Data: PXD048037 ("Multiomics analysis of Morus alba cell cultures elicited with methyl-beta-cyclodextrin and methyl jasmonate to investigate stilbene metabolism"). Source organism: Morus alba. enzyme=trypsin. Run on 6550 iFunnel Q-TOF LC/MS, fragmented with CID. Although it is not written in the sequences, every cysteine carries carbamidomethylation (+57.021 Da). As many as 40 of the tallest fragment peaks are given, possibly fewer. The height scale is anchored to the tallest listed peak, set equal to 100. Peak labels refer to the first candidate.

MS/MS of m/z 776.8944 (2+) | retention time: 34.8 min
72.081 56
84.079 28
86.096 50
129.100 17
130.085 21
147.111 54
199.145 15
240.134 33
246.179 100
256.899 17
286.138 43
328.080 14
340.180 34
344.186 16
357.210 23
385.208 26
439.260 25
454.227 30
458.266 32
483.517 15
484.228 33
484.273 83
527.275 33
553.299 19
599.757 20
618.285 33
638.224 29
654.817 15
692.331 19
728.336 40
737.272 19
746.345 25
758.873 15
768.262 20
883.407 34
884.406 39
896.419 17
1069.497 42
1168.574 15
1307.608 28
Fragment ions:
147.111 → y1
246.179 → y2
458.266 → y4
618.285 → y5
746.345 → y6
883.407 → y7
1069.497 → y9
1168.574 → y10
286.138 → b3
385.208 → b4
484.273 → b5
1307.608 → b12
129.100 → y1-H2O
130.085 → y1-NH3
344.186 → y3-NH3
728.336 → y6-H2O
553.299 → b6-H2O
357.210 → a4
199.145 → int. VV
72.081 → imm(V)
84.079 → imm(K-NH3)
86.096 → imm(L/I)
ID: LGDVVSVHQCPDVK
Assignment confidence: confident, 99%
Mods: only the fixed ones | Formula: C66H109N19O22S | Precursor error: +1.8 ppm | Matched intensity: 65% | Cleavages seen: 9 of 13 | Measured neutral mass: 1551.774 Da | Stretches of unproven order: L1-D3, S6-V7, P11-D12